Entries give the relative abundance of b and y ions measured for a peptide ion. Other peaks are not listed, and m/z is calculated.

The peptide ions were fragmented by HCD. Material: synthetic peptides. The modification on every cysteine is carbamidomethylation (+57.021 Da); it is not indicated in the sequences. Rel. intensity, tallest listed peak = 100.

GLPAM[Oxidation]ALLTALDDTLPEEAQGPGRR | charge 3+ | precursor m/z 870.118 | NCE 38
pic 268.166 intensité 100 (b3)
pic 655.844 intensité 99 (y12++)
pic 713.358 intensité 75 (y13++)
pic 913.456 intensité 55 (y17++)
pic 339.203 intensité 52 (b4)
pic 175.119 intensité 49 (y1)
pic 969.998 intensité 43 (y18++)
pic 548.778 intensité 32 (y10++)
pic 1062.058 intensité 31 (y20++)
pic 1026.540 intensité 29 (y19++)
pic 1096.549 intensité 24 (y10)
pic 670.359 intensité 21 (b7)
pic 862.932 intensité 19 (y16++)
pic 486.238 intensité 17 (b5)
pic 605.320 intensité 16 (y11++)
pic 557.275 intensité 16 (b6)
pic 770.871 intensité 16 (y14++)
pic 741.411 intensité 14 (y7)
pic 783.443 intensité 13 (b8)
pic 435.731 intensité 13 (y8++)
pic 371.209 intensité 12 (y7++)
pic 171.113 intensité 12 (b2)
pic 542.316 intensité 11 (y5)
pic 1310.681 intensité 10 (y12)

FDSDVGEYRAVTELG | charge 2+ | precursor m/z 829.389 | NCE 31
pic 1094.548 intensité 100 (y10)
pic 263.103 intensité 64 (b2)
pic 465.162 intensité 56 (b4)
pic 189.123 intensité 41 (y2)
pic 908.484 intensité 36 (y8)
pic 1239.564 intensité 34 (b11)
pic 1193.616 intensité 31 (y11)
pic 1469.654 intensité 27 (b13)
pic 350.135 intensité 22 (b3)
pic 564.230 intensité 18 (b5)
pic 1037.526 intensité 18 (y9)
pic 1395.675 intensité 16 (y13)
pic 745.420 intensité 14 (y7)
pic 1340.612 intensité 12 (b12)
pic 1308.643 intensité 9 (y12)
pic 620.286 intensité 8 (b11++)
pic 570.751 intensité 8 (b10++)
pic 1140.496 intensité 7 (b10)
pic 670.810 intensité 7 (b12++)
pic 1510.702 intensité 7 (y14)
pic 1069.458 intensité 6 (b9)
pic 735.331 intensité 5 (b13++)
pic 318.166 intensité 4 (y3)

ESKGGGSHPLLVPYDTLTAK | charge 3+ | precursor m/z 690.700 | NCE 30
pic 908.472 intensité 100 (y8)
pic 1007.541 intensité 23 (y9)
pic 863.462 intensité 22 (y17++)
pic 532.280 intensité 22 (b11++)
pic 454.740 intensité 20 (y8++)
pic 475.738 intensité 19 (b10++)
pic 740.332 intensité 17 (b8)
pic 147.113 intensité 16 (y1)
pic 1120.625 intensité 14 (y10)
pic 581.814 intensité 11 (b12++)
pic 1330.762 intensité 8 (y12)
pic 811.420 intensité 8 (y7)
pic 533.329 intensité 7 (y5)
pic 218.150 intensité 7 (y2)
pic 648.356 intensité 7 (y6)
pic 319.198 intensité 6 (y3)
pic 370.670 intensité 6 (b8++)
pic 173.092 intensité 5 (b3++)
pic 837.385 intensité 4 (b9)
pic 419.196 intensité 4 (b9++)

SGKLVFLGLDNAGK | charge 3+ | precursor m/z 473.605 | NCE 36
pic 674.347 intensité 100 (y7)
pic 504.241 intensité 69 (y5)
pic 632.377 intensité 62 (b6)
pic 485.308 intensité 45 (b5)
pic 275.171 intensité 36 (y3)
pic 204.134 intensité 35 (y2)
pic 389.214 intensité 34 (y4)
pic 386.240 intensité 25 (b4)
pic 617.325 intensité 19 (y6)
pic 273.156 intensité 16 (b3)
pic 787.431 intensité 13 (y8)
pic 147.113 intensité 10 (y1)
pic 802.482 intensité 5 (b8)
pic 309.166 intensité 2 (y6++)
pic 145.061 intensité 1 (b2)

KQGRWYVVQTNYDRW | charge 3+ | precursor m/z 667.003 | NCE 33
pic 854.379 intensité 100 (y6)
pic 459.751 intensité 96 (b7++)
pic 361.198 intensité 78 (y2)
pic 982.438 intensité 71 (y7)
pic 205.097 intensité 60 (y1)
pic 753.331 intensité 55 (y5)
pic 935.953 intensité 49 (y14++)
pic 410.217 intensité 47 (b6++)
pic 509.285 intensité 43 (b8++)
pic 918.494 intensité 43 (b7)
pic 639.289 intensité 37 (y4)
pic 871.924 intensité 33 (y13++)
pic 1081.506 intensité 27 (y8)
pic 819.426 intensité 26 (b6)
pic 476.225 intensité 23 (y3)
pic 1017.563 intensité 23 (b8)
pic 843.413 intensité 16 (y12++)
pic 573.314 intensité 14 (b9++)
pic 470.283 intensité 11 (b4)
pic 257.161 intensité 6 (b2)
pic 1145.621 intensité 6 (b9)
pic 1180.575 intensité 5 (y9)
pic 328.685 intensité 4 (b5++)
pic 623.838 intensité 2 (b10++)
pic 235.645 intensité 2 (b4++)
pic 427.693 intensité 2 (y6++)

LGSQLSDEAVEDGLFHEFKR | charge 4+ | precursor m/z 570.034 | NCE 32
pic 639.317 intensité 100 (y10++)
pic 574.796 intensité 55 (y9++)
pic 688.852 intensité 54 (y11++)
pic 517.283 intensité 50 (y8++)
pic 724.370 intensité 34 (y12++)
pic 716.384 intensité 29 (y5)
pic 863.452 intensité 21 (y6)
pic 386.203 intensité 19 (b4)
pic 175.119 intensité 19 (y1)
pic 579.325 intensité 18 (y4)
pic 432.230 intensité 18 (y6++)
pic 901.426 intensité 14 (b9)
pic 830.389 intensité 13 (b8)
pic 171.113 intensité 12 (b2)
pic 499.287 intensité 12 (b5)
pic 701.346 intensité 12 (b7)
pic 631.311 intensité 12 (y16+++)
pic 358.696 intensité 11 (y5++)
pic 450.282 intensité 9 (y3)
pic 788.891 intensité 8 (y13++)
pic 846.405 intensité 7 (y14++)
pic 1277.627 intensité 6 (y10)
pic 1148.585 intensité 5 (y9)
pic 889.921 intensité 5 (y15++)
pic 303.214 intensité 5 (y2)
pic 1033.558 intensité 5 (y8)
pic 459.570 intensité 4 (y11+++)
pic 488.772 intensité 4 (y7++)
pic 258.145 intensité 3 (b3)
pic 976.536 intensité 2 (y7)

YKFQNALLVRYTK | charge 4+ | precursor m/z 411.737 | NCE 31
pic 390.242 intensité 100 (y6++)
pic 446.784 intensité 59 (y7++)
pic 666.393 intensité 54 (y5)
pic 779.477 intensité 44 (y6)
pic 147.113 intensité 36 (y1)
pic 482.303 intensité 22 (y8++)
pic 567.325 intensité 21 (y4)
pic 333.700 intensité 20 (y5++)
pic 617.359 intensité 17 (b10++)
pic 494.293 intensité 15 (y12+++)
pic 411.908 intensité 11 (b10+++)
pic 439.234 intensité 11 (b3)
pic 292.166 intensité 11 (b2)
pic 539.324 intensité 9 (y9++)
pic 892.561 intensité 8 (y7)
pic 676.888 intensité 8 (y11++)
pic 411.224 intensité 6 (y3)
pic 603.354 intensité 5 (y10++)
pic 248.160 intensité 5 (y2)
pic 681.336 intensité 5 (b5)
pic 1077.641 intensité 3 (y9)
pic 752.373 intensité 2 (b6)
pic 963.599 intensité 1 (y8)
pic 376.690 intensité 1 (b6++)
pic 260.497 intensité 1 (y6+++)

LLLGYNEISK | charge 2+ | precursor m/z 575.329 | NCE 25
pic 923.483 intensité 100 (y8)
pic 227.175 intensité 65 (b2)
pic 810.399 intensité 59 (y7)
pic 462.245 intensité 28 (y8++)
pic 753.378 intensité 10 (y6)
pic 1036.567 intensité 6 (y9)
pic 340.259 intensité 6 (b3)
pic 590.314 intensité 5 (y5)
pic 518.787 intensité 4 (y9++)
pic 234.145 intensité 4 (y2)
pic 347.229 intensité 2 (y3)
pic 397.281 intensité 2 (b4)
pic 147.113 intensité 1 (y1)
pic 476.271 intensité 1 (y4)
pic 377.193 intensité 1 (y6++)
pic 803.430 intensité 1 (b7)
pic 916.514 intensité 1 (b8)
pic 560.344 intensité 1 (b5)
pic 674.387 intensité 1 (b6)
pic 1003.546 intensité 1 (b9)
pic 405.703 intensité 1 (y7++)

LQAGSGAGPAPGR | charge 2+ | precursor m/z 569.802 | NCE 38
pic 897.454 intensité 100 (y11)
pic 826.417 intensité 42 (y10)
pic 242.150 intensité 40 (b2)
pic 175.119 intensité 38 (y1)
pic 329.193 intensité 23 (y3)
pic 554.305 intensité 21 (y6)
pic 682.363 intensité 20 (y8)
pic 497.283 intensité 15 (y5)
pic 769.395 intensité 12 (y9)
pic 625.342 intensité 8 (y7)
pic 313.187 intensité 7 (b3)
pic 232.140 intensité 3 (y2)

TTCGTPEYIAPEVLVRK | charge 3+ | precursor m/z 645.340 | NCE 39
pic 840.530 intensité 100 (y7)
pic 911.567 intensité 48 (y8)
pic 614.435 intensité 33 (y5)
pic 420.769 intensité 23 (y7++)
pic 1024.651 intensité 20 (y9)
pic 743.477 intensité 19 (y6)
pic 515.366 intensité 16 (y4)
pic 1187.715 intensité 13 (y10)
pic 203.103 intensité 12 (b2)
pic 747.298 intensité 10 (b7)
pic 1413.810 intensité 8 (y12)
pic 147.113 intensité 8 (y1)
pic 402.282 intensité 7 (y3)
pic 521.202 intensité 6 (b5)
pic 303.214 intensité 6 (y2)
pic 910.361 intensité 5 (b8)
pic 1316.757 intensité 4 (y11)
pic 456.287 intensité 4 (y8++)
pic 420.155 intensité 3 (b4)
pic 707.409 intensité 2 (y12++)
pic 363.133 intensité 2 (b3)